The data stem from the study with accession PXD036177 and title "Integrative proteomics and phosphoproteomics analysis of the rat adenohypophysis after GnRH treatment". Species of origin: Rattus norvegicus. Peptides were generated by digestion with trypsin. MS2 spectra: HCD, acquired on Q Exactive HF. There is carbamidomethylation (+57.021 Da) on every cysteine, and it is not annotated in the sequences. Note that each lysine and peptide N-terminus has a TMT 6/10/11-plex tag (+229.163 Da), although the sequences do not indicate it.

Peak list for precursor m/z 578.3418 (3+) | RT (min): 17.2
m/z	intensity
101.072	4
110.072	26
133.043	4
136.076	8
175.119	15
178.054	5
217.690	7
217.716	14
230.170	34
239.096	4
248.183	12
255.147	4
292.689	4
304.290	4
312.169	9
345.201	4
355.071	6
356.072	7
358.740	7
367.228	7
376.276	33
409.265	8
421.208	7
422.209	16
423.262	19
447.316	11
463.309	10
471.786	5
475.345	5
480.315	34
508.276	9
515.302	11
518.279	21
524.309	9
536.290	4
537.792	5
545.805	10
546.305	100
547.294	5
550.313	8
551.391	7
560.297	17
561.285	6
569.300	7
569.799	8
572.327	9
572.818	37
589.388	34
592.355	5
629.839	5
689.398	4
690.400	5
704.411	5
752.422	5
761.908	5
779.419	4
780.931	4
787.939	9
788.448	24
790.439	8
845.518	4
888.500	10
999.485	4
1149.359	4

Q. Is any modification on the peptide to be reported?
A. Yes. To report: deamidation on N6.

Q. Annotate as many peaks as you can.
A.
- y1 +K, 376.276
- y2 +V, 475.345
- y3 +N, 589.388
- y4 +N[+0.9840], 704.411
- y6 +PS, 888.500
- b2(2+) +KE, 358.740
- b3 +E, 845.518
- b3(2+), 423.262
- b4(2+) +P, 471.786
- b5(2+) +S, 515.302
- b6(2+) +N[+0.9840], 572.818
- b7(2+) +N, 629.839
- intact tag, 230.170

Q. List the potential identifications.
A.
  KEEPSN[+0.9840]NVK: 98%